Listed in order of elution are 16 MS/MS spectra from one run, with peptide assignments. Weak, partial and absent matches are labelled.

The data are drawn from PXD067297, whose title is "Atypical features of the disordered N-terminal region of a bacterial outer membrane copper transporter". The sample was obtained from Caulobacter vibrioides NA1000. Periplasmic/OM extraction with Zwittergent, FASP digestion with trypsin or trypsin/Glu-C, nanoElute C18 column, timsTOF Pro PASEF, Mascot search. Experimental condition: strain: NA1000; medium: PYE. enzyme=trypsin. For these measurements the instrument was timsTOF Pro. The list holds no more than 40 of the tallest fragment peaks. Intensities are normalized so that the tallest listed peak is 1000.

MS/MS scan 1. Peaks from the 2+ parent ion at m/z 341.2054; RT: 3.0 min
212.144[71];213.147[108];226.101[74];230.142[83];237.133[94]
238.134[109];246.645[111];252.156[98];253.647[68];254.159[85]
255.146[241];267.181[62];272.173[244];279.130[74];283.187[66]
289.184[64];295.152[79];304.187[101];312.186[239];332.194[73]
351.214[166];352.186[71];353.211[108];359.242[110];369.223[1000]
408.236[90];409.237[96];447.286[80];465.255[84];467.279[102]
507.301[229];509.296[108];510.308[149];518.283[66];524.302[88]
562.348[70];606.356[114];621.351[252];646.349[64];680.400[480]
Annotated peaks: no assignments
Call: no peptide assigned

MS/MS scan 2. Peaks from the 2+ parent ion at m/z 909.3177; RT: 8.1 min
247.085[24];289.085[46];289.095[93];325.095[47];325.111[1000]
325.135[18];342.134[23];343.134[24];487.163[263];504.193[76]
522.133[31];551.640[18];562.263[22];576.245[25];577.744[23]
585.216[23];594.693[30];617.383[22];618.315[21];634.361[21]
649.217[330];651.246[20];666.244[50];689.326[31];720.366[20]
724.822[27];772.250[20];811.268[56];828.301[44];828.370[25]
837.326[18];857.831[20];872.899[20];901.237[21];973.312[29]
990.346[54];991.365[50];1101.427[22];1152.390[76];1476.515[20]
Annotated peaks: no assignments
Call: none found

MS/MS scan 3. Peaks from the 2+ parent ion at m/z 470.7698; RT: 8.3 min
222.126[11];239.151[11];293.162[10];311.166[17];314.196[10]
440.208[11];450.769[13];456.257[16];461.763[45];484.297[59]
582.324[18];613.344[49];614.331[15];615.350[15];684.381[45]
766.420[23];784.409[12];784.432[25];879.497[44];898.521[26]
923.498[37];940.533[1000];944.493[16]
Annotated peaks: 222.126 b2-18, 293.162 b3-18, 311.166 b3, 314.196 y2-17, 440.208 b4, 461.763 prec-18^2, 484.297 y4-17, 613.344 y5-17, 684.381 y6-17, 766.420 b7, 940.533 prec
Call: [Gln->pyro-Glu]-QKAEAVRR
ID confidence: 85%
Runners-up: none in contention
Chemical formula: C39H69N15O12; Precursor mass error: +0.0 ppm; Intensity explained: 84%; Protein match: Small ribosomal subunit protein bS21 (rpsU, Q9A3A7); Species: Caulobacter vibrioides; Residues whose order the peaks leave open: Q1-A3, A5-R7

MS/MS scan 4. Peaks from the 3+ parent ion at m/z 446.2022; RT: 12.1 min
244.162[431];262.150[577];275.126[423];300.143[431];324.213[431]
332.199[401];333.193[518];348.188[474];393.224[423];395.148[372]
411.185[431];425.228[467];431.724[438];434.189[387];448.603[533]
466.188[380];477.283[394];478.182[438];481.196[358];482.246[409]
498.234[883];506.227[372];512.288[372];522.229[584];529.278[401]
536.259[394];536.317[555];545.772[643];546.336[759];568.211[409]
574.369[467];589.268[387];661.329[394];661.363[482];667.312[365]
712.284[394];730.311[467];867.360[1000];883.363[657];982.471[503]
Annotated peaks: 275.126 y2-18, 434.189 y8^2, 481.196 y4, 498.234 y9^2, 867.360 y8
Call: M[Oxidation]PPKPAMSGMHH
ID confidence: 75%
Runners-up: MPPKPAM[Oxidation]SGMHH [15%]
The doubt is over which residue is modified.
Protein match: Copper(I)-binding protein (CCNA_03617, A0A0H3CFF5); Species: Caulobacter vibrioides

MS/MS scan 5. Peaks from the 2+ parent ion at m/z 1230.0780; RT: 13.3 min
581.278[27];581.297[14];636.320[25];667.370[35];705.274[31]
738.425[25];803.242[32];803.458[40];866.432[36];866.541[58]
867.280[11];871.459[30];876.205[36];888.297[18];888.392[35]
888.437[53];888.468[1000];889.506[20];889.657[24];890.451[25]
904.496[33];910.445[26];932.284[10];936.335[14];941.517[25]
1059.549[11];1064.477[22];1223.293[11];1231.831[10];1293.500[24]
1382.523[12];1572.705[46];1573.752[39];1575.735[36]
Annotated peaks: no assignments
Call: unassigned

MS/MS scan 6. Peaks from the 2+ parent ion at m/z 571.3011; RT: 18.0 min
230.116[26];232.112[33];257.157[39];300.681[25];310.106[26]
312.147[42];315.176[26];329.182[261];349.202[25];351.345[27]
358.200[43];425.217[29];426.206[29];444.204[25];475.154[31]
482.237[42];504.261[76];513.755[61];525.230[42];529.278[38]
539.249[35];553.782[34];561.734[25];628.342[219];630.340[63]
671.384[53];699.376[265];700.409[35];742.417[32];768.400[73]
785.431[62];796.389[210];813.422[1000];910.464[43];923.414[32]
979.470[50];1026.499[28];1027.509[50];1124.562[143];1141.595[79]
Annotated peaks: no assignments
Call: none found

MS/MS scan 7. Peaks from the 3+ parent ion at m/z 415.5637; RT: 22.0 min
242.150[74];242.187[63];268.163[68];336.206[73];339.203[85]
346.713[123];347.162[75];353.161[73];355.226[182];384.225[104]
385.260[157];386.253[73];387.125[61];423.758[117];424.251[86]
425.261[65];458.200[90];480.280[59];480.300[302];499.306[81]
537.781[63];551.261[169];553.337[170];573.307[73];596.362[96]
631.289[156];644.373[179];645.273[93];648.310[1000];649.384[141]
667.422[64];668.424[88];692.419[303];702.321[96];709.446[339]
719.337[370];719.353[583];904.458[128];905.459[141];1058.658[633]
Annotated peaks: no assignments
Call: no reliable match

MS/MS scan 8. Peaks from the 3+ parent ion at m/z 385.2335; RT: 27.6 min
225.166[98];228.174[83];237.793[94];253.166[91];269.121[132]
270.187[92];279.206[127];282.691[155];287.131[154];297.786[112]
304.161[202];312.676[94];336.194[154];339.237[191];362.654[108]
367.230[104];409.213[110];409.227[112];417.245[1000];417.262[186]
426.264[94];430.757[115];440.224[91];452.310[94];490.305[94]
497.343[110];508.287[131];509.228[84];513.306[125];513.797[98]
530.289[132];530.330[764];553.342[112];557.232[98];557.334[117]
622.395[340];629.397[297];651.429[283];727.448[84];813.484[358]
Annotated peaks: 339.237 b3, 426.264 b8^2, 513.306 y9^2
Call: KPLTSARPQR
ID confidence: 25%
Runners-up: none in contention

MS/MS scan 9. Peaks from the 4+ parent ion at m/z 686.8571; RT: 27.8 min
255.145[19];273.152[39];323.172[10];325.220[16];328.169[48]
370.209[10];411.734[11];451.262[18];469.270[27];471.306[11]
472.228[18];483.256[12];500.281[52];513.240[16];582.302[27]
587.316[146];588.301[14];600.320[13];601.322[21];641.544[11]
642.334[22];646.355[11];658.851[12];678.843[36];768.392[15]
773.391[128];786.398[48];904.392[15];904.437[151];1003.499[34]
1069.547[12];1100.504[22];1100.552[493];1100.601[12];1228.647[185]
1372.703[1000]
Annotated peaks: no assignments
Call: no reliable match
Seems to contain ions of: GSKPVMWSPVER/2 at m/z 686.85, with 370.209 b4, 500.281 y4, 587.316 y5, 600.320 b6, 773.391 y6, 786.398 b7, 904.437 y7, 1003.499 y8, 1069.547 b10, 1100.552 y9, 1228.647 y10

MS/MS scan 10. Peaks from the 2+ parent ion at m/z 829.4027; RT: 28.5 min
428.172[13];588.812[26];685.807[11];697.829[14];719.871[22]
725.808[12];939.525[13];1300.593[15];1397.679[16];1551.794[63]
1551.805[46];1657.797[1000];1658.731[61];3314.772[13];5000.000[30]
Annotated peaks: no assignments
Call: unknown

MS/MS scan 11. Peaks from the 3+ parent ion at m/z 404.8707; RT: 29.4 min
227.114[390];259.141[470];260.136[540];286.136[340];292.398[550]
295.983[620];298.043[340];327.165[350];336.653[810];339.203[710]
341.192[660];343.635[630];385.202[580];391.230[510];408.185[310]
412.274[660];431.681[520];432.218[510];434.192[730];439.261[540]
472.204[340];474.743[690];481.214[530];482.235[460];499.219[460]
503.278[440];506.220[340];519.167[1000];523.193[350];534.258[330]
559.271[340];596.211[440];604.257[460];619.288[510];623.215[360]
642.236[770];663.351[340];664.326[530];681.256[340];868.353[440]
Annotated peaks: no assignments
Call: unidentified

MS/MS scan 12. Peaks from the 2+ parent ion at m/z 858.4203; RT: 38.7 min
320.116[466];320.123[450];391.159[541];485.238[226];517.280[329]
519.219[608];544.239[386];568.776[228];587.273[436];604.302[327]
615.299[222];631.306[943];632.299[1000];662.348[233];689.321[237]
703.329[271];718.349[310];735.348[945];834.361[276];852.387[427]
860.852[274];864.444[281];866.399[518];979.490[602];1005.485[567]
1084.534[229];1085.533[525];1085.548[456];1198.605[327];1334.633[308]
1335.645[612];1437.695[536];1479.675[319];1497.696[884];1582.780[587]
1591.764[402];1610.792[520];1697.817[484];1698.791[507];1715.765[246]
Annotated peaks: no assignments
Call: no peptide assigned

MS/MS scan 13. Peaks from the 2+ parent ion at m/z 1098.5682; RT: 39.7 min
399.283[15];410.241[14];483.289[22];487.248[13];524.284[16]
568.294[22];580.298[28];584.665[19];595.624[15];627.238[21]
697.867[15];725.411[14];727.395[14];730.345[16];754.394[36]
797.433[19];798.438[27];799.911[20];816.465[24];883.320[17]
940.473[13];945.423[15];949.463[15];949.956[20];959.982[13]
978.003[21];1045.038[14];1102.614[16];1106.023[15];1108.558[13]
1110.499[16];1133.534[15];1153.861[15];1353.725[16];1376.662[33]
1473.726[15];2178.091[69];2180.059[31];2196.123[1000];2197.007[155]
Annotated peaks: no assignments
Call: unassigned

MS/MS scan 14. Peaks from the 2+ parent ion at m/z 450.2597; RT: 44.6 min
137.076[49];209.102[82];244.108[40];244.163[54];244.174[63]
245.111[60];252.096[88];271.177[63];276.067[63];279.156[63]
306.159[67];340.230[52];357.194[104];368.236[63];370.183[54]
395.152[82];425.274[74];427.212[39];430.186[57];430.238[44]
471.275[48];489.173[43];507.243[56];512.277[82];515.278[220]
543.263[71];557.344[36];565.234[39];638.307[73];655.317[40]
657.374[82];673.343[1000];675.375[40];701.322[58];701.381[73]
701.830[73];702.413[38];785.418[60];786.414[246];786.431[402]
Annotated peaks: no assignments
Call: no confident match

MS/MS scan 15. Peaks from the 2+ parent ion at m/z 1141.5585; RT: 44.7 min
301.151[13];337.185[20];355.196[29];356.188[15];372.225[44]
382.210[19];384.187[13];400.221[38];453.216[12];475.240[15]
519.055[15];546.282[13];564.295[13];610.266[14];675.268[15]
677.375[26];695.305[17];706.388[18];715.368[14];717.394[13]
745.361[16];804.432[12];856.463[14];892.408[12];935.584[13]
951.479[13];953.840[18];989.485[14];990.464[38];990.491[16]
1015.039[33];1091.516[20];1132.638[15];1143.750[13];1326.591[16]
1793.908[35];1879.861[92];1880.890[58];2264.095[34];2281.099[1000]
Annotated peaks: no assignments
Call: unidentified

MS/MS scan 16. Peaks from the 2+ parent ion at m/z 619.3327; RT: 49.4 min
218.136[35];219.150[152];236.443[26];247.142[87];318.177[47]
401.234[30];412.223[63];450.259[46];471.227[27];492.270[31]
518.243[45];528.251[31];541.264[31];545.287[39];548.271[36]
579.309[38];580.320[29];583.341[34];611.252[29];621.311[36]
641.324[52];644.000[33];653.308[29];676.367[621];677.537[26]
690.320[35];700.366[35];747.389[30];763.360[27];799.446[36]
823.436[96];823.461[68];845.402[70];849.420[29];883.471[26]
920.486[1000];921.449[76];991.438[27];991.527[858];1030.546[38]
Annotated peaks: no assignments
Call: no reliable match